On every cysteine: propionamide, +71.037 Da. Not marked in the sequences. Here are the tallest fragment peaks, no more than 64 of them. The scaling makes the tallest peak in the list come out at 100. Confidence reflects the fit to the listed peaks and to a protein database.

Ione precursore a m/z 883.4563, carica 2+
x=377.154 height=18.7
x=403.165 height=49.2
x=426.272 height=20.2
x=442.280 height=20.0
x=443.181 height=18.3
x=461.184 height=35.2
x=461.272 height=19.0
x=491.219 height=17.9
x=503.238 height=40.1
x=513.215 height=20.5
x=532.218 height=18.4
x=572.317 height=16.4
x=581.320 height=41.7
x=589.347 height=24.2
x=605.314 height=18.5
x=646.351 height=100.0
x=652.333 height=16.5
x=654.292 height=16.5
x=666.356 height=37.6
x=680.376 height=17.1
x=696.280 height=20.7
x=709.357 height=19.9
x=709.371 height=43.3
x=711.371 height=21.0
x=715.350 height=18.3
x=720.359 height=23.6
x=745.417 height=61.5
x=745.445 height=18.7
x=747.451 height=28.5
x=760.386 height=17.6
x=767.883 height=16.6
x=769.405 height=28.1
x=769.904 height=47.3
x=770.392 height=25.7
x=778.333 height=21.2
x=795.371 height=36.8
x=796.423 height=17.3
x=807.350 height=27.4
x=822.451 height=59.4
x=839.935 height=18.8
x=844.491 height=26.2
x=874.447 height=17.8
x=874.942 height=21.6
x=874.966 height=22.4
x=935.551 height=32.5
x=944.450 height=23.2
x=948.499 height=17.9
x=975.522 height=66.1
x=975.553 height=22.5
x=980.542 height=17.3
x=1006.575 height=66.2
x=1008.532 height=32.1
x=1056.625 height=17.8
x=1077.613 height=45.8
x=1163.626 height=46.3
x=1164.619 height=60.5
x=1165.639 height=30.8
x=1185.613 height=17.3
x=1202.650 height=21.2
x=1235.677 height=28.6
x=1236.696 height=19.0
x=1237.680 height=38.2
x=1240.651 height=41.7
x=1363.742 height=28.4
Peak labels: 581.320 y4 | 709.371 y5 | 822.451 y6 | 935.551 y7 | 1006.575 y8 | 1077.613 y9 | 1235.677 y11 | 1363.742 y13 | 769.405 y14^2 | 403.165 b3 | 944.450 b10 | 1185.613 b12 | 760.386 y14-18^2 | 513.215 b5-18 | 874.447 precursor-18^2 | 874.942 precursor-17^2 | 426.272 internal AILQ | 769.904 y14^2 iso1
Match: EVCGAGTAAILQFLCK 99%
Modified residues: only the fixed ones; Explained intensity: 32%; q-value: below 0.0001; Protein: E3 ubiquitin-protein ligase LRSAM1 (LRSAM1, Q6UWE0); Position in protein: 191-206; Residues whose order the peaks leave open: E1-V2, G4-A5, G6-T7, F13-K16

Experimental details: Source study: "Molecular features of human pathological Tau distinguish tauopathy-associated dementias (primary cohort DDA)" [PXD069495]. This sample is of Homo sapiens origin. Sample details: material: cerebral cortex; clinical group: chronic traumatic encephalopathy; extract: sarkosyl-insoluble fraction. Digestion protease: trypsin. The instrument used was timsTOF Pro.